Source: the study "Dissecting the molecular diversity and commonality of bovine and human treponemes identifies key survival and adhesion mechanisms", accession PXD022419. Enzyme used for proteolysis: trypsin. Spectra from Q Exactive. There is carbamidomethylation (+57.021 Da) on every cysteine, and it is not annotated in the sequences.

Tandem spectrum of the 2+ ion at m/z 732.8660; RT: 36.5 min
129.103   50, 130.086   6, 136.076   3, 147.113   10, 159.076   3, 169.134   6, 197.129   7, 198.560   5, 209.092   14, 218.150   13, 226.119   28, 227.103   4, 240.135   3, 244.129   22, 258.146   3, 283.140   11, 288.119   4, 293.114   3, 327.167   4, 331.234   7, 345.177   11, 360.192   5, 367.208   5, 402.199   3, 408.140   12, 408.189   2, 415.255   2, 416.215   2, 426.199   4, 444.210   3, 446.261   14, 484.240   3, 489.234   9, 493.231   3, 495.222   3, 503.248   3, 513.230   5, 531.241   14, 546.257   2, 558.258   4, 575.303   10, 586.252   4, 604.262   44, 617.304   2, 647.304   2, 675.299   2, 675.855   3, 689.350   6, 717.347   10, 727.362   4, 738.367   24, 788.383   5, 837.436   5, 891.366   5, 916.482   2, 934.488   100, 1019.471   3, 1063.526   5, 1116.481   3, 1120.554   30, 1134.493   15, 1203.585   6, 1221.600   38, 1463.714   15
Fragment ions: [(129.103, "y1-H2O"), (130.086, "y1-NH3"), (136.076, "Imm-Y"), (147.113, "y1"), (159.076, "internal-TG"), (169.134, "internal-PV-CO"), (197.129, "internal-PV"), (218.150, "y2"), (226.119, "b2-H2O"), (227.103, "b2-NH3"), (244.129, "b2"), (288.119, "internal-TGE"), (293.114, "internal-YE"), (327.167, "b3-H2O"), (331.234, "y3"), (345.177, "b3"), (360.192, "internal-PVY"), (402.199, "b4"), (408.140, "internal-YED"), (416.215, "internal-KTGE"), (446.261, "y4"), (489.234, "internal-EPVY"), (503.248, "a5"), (513.230, "b5-H2O"), (531.241, "b5"), (575.303, "y5"), (604.262, "internal-PVYED"), (717.347, "internal-PVYEDI"), (727.362, "b7"), (738.367, "y6"), (837.436, "y7"), (916.482, "y8-H2O"), (934.488, "y8"), (1019.471, "b9"), (1063.526, "y9"), (1116.481, "b10-H2O"), (1120.554, "y10"), (1134.493, "b10"), (1203.585, "y11-H2O"), (1221.600, "y11")]
Top candidate: DKTGEPVYEDIAK 99%
Share of listed intensity explained: 83%
Bond coverage: 11 of 12
From protein: Cytoplasmic filament protein A (cfpA, Q9RR47)
Location: 456-468